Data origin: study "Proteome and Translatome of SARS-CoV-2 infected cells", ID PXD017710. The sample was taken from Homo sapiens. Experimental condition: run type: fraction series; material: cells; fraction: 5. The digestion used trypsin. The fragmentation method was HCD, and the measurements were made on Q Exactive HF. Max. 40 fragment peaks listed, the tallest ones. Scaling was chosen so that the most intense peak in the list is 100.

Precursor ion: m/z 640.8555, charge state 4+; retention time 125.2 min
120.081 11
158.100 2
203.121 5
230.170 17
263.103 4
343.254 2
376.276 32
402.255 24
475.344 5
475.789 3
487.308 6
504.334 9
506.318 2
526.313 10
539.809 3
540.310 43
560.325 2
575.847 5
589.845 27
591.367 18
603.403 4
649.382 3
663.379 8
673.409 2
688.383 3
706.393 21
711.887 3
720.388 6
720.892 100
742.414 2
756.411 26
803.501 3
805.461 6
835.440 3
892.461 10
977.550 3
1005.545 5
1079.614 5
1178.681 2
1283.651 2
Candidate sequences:
1. (+229.16)-K(+229.16)TDFEVFDALMVDSQK(+229.16) [high]
Mods: a TMT 6/10/11-plex tag on the N-terminus, a TMT 6/10/11-plex tag on K1 and a TMT 6/10/11-plex tag on K16
Formula: C107[13C]12H189N22[15N]3O34S
Calculated monoisotopic mass: 2559.3863 Da
Explained intensity: 83%
Bonds covered: 12 of 15
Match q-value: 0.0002
Precursor neutral mass: 2559.393 Da
What each peak is:
120.08 immonium F
230.17 tag ion
263.10 internal DF
376.28 y1
402.26 b3^2+
475.79 b4^2+
487.31 y2-NH3
504.33 y2
540.31 b5^2+
589.85 b6^2+
591.37 y3
663.38 b7^2+
688.38 y4-H2O
706.39 y4
711.89 b8-H2O^2+
720.89 b8^2+
756.41 b9^2+
803.50 b3
805.46 y5
1079.61 b5
1178.68 b6